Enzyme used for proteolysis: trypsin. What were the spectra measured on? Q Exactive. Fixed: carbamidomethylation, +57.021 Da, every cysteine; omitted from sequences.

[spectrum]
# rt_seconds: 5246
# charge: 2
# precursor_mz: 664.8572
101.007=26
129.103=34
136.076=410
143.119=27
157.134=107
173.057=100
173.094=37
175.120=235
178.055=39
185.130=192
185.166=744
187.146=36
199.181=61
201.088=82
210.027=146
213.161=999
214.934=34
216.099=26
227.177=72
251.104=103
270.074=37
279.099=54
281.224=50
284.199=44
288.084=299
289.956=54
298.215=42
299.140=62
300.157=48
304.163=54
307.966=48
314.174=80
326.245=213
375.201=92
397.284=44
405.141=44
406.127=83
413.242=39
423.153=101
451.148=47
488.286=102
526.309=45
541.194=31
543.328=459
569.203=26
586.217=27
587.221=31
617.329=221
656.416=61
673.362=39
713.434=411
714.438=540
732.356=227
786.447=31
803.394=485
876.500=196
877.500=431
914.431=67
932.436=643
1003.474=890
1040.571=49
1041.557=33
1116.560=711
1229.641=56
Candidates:
* VLLAEADELAER [confident]
Mods: none
Mass error: +1.1 ppm
Bond coverage: 11 of 11
Precursor neutral mass: 1327.700 Da
Residues whose order the peaks leave open: none
Peak labels:
| m/z | ion |
|---|---|
| 175.120 | y1 |
| 304.163 | y2 |
| 375.201 | y3 |
| 488.286 | y4 |
| 617.329 | y5 |
| 732.356 | y6 |
| 803.394 | y7 |
| 932.436 | y8 |
| 1003.474 | y9 |
| 1116.560 | y10 |
| 1229.641 | y11 |
| 213.161 | b2 |
| 326.245 | b3 |
| 397.284 | b4 |
| 914.431 | y8-H2O |
| 185.166 | a2 |
| 157.134 | int LA-CO |
| 173.094 | int AE-CO |
| 185.130 | int LA |
| 199.181 | int LL-CO |
| 201.088 | int AE |
| 227.177 | int LL |
| 298.215 | int LLA |
| 314.174 | int LAE |
Likely interfering peptide: GDDYYGLPTAVR, 2+, precursor 663.82. Ions: b2 173.057, b3 288.084, b4 451.148, y5 543.328, y6 656.416, y7 713.434, y8 876.500